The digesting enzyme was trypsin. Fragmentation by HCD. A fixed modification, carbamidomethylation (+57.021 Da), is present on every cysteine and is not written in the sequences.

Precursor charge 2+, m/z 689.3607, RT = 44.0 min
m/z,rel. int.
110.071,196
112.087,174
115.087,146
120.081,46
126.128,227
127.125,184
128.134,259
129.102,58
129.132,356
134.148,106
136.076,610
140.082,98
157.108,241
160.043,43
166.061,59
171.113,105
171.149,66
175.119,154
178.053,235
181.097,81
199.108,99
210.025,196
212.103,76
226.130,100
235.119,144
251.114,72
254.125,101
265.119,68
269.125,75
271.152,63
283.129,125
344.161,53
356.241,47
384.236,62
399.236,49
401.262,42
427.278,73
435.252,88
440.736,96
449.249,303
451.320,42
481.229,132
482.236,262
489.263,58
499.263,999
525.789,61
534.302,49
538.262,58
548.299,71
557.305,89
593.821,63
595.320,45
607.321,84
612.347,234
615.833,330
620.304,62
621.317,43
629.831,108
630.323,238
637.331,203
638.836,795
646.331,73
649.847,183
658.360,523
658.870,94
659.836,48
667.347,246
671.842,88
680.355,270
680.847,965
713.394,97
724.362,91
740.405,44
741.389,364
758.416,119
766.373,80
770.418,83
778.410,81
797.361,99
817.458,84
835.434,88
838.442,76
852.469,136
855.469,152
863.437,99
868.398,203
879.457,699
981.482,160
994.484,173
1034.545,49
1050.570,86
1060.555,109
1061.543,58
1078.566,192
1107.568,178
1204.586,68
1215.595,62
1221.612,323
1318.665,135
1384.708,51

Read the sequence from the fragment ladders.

Precursor m/z 689.3607 at 2+ works out to 1376.707 Da neutral mass.

Series: y; read from: C-terminus; start: water plus a proton (19.018):
y2 283.129: +264.111 = maybe T + Y; order not shown
y4 481.229: +198.100 = maybe P + T; order not shown
y5 637.331: +156.102 = R
y6 766.373: +129.042 = E
y7 879.457: +113.084 = L/I
y8 994.484: +115.027 = D
y9 1107.568: +113.084 = L/I
y10 1221.612: +114.044 = N
Step from the final y ion to the whole peptide (MH+): 156.10 = R

The b ions, taken from the N-terminus, build up from a proton (1.007):
b2 271.152: +270.145 = maybe N + R; order not shown
b3 384.236: +113.084 = L/I
b4 499.263: +115.027 = D
b5 612.347: +113.084 = L/I
b6 741.389: +129.042 = E

Sequence with mass gaps: RNLDLER<198.100><264.111>. Read L as L or I.

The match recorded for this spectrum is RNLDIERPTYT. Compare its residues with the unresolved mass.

- PT: calculated 198.100, observed 198.100
- YT: calculated 264.111, observed 264.111
Whole peptide: calculated 1376.705 Da, measured 1376.707.

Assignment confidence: 0.99
Peak annotations: 283.129 (y2); 481.229 (y4); 637.331 (y5); 766.373 (y6); 879.457 (y7); 994.484 (y8); 1107.568 (y9); 1221.612 (y10); 271.152 (b2); 384.236 (b3); 499.263 (b4); 612.347 (b5); 741.389 (b6); 449.249 (b7^2); 548.299 (b9^2); 629.831 (b10^2); 265.119 (y2-18); 620.304 (y5-17); 1204.586 (y10-17); 254.125 (b2-17); 482.236 (b4-17); 595.320 (b5-17); 724.362 (b6-17); 440.736 (b7-17^2); 489.263 (b8-17^2); 1078.566 (b9-17); 621.317 (b10-17^2); 356.241 (a3); 713.394 (a6); 680.355 (parent-18^2); 680.847 (parent-17^2); 171.113 (PT-28 internal); 181.097 (PT-18 internal); 199.108 (PT internal); 399.236 (IER internal); 112.087 (immonium R-17); 136.076 (immonium Y)